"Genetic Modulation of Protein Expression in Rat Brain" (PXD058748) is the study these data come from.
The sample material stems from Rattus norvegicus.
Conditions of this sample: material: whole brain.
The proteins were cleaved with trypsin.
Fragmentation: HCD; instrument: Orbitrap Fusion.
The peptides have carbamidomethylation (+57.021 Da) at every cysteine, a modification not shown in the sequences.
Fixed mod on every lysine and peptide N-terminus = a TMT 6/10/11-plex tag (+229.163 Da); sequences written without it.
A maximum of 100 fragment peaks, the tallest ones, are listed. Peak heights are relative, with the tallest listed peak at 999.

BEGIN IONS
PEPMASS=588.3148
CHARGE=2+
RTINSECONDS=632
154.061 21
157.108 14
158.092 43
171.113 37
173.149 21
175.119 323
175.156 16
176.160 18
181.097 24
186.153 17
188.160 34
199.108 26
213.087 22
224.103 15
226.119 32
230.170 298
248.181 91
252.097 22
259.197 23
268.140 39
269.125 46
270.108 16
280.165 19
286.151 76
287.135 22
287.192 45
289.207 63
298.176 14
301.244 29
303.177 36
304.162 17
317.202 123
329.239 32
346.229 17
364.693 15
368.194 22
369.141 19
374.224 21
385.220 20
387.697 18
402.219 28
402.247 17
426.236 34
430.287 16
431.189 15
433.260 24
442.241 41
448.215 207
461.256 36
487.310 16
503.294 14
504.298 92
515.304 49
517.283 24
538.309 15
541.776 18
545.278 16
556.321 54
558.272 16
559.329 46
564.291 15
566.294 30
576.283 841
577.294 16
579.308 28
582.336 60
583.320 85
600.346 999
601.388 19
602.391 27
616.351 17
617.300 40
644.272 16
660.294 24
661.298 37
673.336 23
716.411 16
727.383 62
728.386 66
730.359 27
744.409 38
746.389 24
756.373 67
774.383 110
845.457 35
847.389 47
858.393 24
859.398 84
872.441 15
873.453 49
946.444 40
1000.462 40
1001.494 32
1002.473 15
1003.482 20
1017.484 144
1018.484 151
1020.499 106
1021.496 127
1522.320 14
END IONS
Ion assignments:
  157.108 y1-H2O
  158.092 y1-NH3
  171.113 internal-PT-CO
  175.119 y1
  181.097 internal-PT-H2O
  199.108 internal-PT
  213.087 internal-DP
  230.170 cleaved tag
  259.197 a1
  280.165 internal-PTV-H2O
  286.151 y2-NH3
  287.192 b1
  298.176 internal-PTV
  303.177 y2
  346.229 a2
  374.224 b2
  385.220 y3-NH3
  402.247 y3
  426.236 internal-PTVQ
  433.260 a3
  461.256 b3
  503.294 y4
  558.272 b4-H2O
  576.283 b4
  579.308 prec-H2O(2+)
  582.336 y5-H2O
  583.320 y5-NH3
  600.346 y5
  673.336 b5
  746.389 a6
  756.373 b6-H2O
  774.383 b6
  845.457 a7
  873.453 b7
Best hit: GSSDPTVQR, probability 99%
PTMs: only the fixed ones | Molecular formula: C45[13C]4H83N14[15N]O18 | Mass error: +0.5 ppm | Intensity explained: 57% | Backbone bonds with an ion: 8 of 8 | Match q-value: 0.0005 | From protein: C-type lectin domain containing 16A (Clec16a, A0A8I5ZW56) | Protein's organism: Rattus norvegicus | Observed mass: 1174.615 Da